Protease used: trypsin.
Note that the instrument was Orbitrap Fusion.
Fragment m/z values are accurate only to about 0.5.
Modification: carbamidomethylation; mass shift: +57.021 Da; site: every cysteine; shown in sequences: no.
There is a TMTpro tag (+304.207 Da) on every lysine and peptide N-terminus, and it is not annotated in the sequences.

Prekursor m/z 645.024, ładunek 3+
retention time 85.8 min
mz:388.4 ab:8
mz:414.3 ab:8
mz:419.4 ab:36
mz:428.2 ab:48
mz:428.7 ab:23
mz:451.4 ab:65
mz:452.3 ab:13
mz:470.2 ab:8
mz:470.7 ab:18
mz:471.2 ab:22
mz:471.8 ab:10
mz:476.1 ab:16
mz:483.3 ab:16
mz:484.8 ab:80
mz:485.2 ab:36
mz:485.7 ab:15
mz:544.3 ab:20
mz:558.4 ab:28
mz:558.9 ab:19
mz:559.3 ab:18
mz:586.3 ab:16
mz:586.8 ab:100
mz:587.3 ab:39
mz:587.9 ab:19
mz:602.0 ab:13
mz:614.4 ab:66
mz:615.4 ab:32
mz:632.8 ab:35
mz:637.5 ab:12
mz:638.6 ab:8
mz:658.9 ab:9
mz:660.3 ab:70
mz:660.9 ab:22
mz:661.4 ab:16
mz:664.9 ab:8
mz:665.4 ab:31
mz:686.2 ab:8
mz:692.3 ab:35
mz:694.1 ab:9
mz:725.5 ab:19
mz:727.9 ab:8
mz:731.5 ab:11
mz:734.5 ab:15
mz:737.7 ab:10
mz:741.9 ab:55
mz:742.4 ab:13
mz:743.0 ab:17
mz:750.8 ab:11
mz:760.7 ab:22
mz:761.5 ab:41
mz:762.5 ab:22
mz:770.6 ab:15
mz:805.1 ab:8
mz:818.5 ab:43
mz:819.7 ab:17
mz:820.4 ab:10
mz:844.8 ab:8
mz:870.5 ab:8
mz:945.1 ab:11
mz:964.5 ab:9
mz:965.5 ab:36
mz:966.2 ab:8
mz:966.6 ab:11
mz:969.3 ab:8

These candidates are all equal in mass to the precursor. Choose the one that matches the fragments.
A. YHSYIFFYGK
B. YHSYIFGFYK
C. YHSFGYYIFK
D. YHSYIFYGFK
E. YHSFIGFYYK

YHSYIFGFYK (B). Compare the matched b and y ions: 10 for A, 14 for B, 4 for C, 10 for D and 6 for E.

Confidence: 99%
Fragment matches:
m/z 451.4: y1
m/z 614.4: y2
m/z 761.5: y3
m/z 818.5: y4
m/z 965.5: y5
m/z 483.3: y5^2
m/z 664.9: y8^2
m/z 692.3: b3
m/z 428.2: b4^2
m/z 484.8: b5^2
m/z 558.4: b6^2
m/z 586.8: b7^2
m/z 660.3: b8^2
m/z 741.9: b9^2
m/z 452.3: y1 M+1
m/z 615.4: y2 M+1
m/z 762.5: y3 M+1
m/z 819.7: y4 M+1